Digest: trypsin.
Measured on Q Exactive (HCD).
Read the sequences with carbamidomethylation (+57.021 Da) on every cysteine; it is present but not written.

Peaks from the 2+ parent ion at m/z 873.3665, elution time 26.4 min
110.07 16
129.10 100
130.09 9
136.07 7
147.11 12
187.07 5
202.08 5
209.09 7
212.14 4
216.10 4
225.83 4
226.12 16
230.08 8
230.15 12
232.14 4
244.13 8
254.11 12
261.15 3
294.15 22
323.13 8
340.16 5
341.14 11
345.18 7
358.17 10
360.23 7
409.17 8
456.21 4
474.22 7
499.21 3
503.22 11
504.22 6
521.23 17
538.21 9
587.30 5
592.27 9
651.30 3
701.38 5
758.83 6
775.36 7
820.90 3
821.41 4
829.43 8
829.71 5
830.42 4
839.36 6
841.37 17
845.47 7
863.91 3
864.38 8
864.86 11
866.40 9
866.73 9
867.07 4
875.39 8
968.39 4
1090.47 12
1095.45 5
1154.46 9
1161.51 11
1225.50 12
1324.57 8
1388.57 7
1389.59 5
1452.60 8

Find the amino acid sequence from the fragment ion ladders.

The neutral mass calculated from the precursor m/z 873.3665 and charge 2+ is 1744.718 Da.

Start at 19.018 (water plus a proton) and follow the y series from the C-terminus:
y1 147.11: +128.09 = K
y2 294.15: +147.04 = M(+15.99)
y3 409.17: +115.02 = D
y4 538.21: +129.04 = E
y5 651.30: +113.09 = L/I
y7 839.36: +188.06 = maybe G + M, or S + T; order not shown
y8 968.39: +129.03 = E
y ion 1154.46: +186.07 = maybe W, or A + D, or E + G; order not shown
y ion 1225.50: +71.04 = A
y ion 1388.57: +163.07 = Y
From: last y ion; to: whole peptide (MH+); difference: 357.16 = residues left unassigned

b ladder, starting at 1.007 for a proton, read from the N-terminus:
b2 230.08: +229.07 = maybe D + N; order not shown
b3 358.17: +128.09 = K
b4 521.23: +163.06 = Y
b5 592.27: +71.04 = A
b ion 1095.45: +503.18 = residues left unassigned
b ion 1452.60: +357.15 = residues left unassigned
Remaining mass between the last b ion and MH+ - H2O: 275.12 = maybe F + Q, or K + M(+15.99); order not shown

Reading, N- to C-terminus: <229.07>KYA<186.07>E<188.06>LEDM(ox)K (unresolved stretches are given as masses). Leu and Ile weigh the same, so both are written L.

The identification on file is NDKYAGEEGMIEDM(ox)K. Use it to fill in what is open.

229.07 Da is ND, whose residues add up to 229.070.
186.07 Da is GE, whose residues add up to 186.064.
188.06 Da is GM, whose residues add up to 188.062.
Its calculated mass is 1744.728 Da, and the precursor gives 1744.718.

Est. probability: 0.99
Peak identities:
y1-H2O	129.10
y1-NH3	130.09
immonium Y	136.07
y1	147.11
a2	202.08
b2	230.08
y2-CH4SO	230.15
y2	294.15
b3-H2O	340.16
b3-NH3	341.14
y3-CH4SO	345.18
b3	358.17
y3	409.17
y4-CH4SO	474.22
b4-H2O	503.22
b4	521.23
y4	538.21
y5-CH4SO	587.30
b5	592.27
y5	651.30
y13^2+	758.83
y7-CH4SO	775.36
y7	839.36
prec-CH4SO^2+	841.37
prec-NH3^2+	864.86
y8	968.39
y10-CH4SO	1090.47
b10	1095.45
y10	1154.46
y11-CH4SO	1161.51
y11	1225.50
y12-CH4SO	1324.57
y12	1388.57
b13	1452.60